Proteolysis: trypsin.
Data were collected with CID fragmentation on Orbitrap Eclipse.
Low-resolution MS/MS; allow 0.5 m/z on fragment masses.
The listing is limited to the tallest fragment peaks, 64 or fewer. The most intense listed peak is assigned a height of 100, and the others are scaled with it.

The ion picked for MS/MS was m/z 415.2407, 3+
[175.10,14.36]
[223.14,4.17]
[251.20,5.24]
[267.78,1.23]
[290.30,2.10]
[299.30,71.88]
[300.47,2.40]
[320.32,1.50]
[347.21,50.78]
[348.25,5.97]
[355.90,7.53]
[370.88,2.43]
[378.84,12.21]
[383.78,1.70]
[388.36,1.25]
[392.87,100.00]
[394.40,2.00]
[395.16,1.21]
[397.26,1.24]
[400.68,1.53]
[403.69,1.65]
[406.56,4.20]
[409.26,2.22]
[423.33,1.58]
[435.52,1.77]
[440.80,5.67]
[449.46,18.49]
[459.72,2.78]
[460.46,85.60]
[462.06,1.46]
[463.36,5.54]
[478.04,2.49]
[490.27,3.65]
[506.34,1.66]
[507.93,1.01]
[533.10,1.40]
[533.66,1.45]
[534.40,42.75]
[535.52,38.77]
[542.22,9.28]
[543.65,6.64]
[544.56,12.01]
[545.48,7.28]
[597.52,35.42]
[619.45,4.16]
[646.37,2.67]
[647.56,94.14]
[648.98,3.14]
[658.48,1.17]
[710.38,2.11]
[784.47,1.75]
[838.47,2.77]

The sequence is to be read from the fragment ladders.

The precursor's neutral mass is 1242.700 Da, given m/z 415.2407 and charge 3+.

y series, C-terminal end first, starting from the mass of water plus a proton (19.018):
y1 175.10: +156.08 = R
y2 290.30: +115.20 = D
y3 347.21: +56.91 = G
y4 460.46: +113.25 = L/I
y5 597.52: +137.06 = H
y6 710.38: +112.86 = L/I
y? 838.47: +128.09 = a gap that fits Q, or A + G (order open)
From: last y ion; to: whole peptide (MH+); difference: 405.24 = T with the terminal +304.21

b ladder, starting at 1.007 for a proton, read from the N-terminus:
b1 406.56: +405.55 = T with the terminal +304.21
b2 463.36: +56.80 = G
b3 534.40: +71.04 = A
b4 647.56: +113.16 = L/I

Peptide: (tmtpro)-TGAIHIGDR | calculated mass: 1242.701 Da. The mass differences alone cannot distinguish L from I.

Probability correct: 99%
Peak annotations:
* 175.10 = y1
* 290.30 = y2
* 347.21 = y3
* 460.46 = y4
* 597.52 = y5
* 299.30 = y5(2+)
* 710.38 = y6
* 355.90 = y6(2+)
* 838.47 = y8
* 406.56 = b1
* 463.36 = b2
* 534.40 = b3
* 647.56 = b4
* 392.87 = b5(2+)
* 449.46 = b6(2+)
* 478.04 = b7(2+)